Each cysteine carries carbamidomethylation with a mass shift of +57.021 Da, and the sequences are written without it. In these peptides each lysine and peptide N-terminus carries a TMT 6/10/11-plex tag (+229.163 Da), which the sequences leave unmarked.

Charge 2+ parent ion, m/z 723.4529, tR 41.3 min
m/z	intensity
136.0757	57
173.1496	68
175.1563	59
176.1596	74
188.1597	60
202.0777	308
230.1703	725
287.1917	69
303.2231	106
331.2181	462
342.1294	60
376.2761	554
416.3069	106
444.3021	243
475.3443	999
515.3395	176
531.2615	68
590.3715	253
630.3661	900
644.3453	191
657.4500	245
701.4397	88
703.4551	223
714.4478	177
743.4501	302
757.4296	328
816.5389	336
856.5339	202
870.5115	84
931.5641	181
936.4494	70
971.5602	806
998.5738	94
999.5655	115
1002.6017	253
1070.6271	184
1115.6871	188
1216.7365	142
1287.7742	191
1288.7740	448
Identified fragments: intact tag 230.1703; a_1 303.2231; b_1 331.2181; y_1 376.2761; a_2 416.3069; b_2 444.3021; y_2 475.3443; b_3 515.3395; y_3 590.3715; b_4 630.3661; y_4 703.4551; prec-H2O(2+) 714.4478; b_5 743.4501; y_5 816.5389; b_6 856.5339; y_6 931.5641; b_7 971.5602; y_7 1002.6017; b_8 1070.6271; y_8 1115.6871
Best candidate: TIADILDVK
Confidence in the match: 0.99
Monoisotopic mass: 1444.8907 Da
Precursor error: +0.4 ppm
Bond coverage: 8 of 8
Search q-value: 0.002
Residues the ladder does not order: none

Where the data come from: The sample was taken from Chryseobacterium sp. P567. Conditions of this sample: strain: WX1; material: cells; time: 24 h; medium: doxycycline degradation medium. Enzymatic digestion was performed using trypsin. The spectra come from Orbitrap Exploris 480, and fragmentation was by HCD.